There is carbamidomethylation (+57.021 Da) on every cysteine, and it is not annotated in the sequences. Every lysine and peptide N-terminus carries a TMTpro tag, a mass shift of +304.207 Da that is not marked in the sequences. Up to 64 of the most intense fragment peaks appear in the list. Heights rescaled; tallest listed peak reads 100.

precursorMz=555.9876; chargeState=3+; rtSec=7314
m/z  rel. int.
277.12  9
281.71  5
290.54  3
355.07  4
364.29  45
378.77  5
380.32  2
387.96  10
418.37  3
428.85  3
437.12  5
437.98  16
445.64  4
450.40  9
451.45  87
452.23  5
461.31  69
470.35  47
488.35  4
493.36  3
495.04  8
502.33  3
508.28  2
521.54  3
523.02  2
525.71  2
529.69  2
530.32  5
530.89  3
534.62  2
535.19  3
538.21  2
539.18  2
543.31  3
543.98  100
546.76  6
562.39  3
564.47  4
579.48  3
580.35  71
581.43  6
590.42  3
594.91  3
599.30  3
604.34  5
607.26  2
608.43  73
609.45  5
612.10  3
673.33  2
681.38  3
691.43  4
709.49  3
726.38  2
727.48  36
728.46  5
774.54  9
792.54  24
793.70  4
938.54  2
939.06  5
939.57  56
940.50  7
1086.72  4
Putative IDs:
* LWSTFFEK: 99%
Formula: C69[13C]14H122N12[15N]4O19
Backbone bonds with an ion: 7 of 7
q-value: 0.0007
Taxon: Mus musculus
Stretches of unproven order: none
Fragment assignments: y1 +K at 451.45 | y2 +E at 580.35 | y3 +F at 727.48 | y3++ at 364.29 | y4++ +F at 437.98 | y5++ +T at 488.35 | b1 +L at 418.37 | b2 +W at 604.34 | b3 +S at 691.43 | b4 +T at 792.54 | b5 +F at 939.57 | b5++ at 470.35 | b6 +F at 1086.72 | b6++ at 543.98 | b7++ +E at 608.43 | y2-H2O at 562.39 | y3-H2O at 709.49 | b4-H2O at 774.54 | b4-H2O++ at 387.96 | b5-H2O++ at 461.31 | y2 13C at 581.43 | y3 13C at 728.46 | b4 13C at 793.70 | b5 13C at 940.50

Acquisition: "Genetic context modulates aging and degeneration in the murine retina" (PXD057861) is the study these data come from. Organism: Mus musculus. Recorded for this sample: material: retina; mixed conditions: nine mouse strains at 4, 12 and 18 months, both sexes, plus pooled carrier channel. Digestion enzyme: trypsin. Note that the data were acquired on Orbitrap Eclipse with CID fragmentation. Fragment tolerance: 0.5 m/z.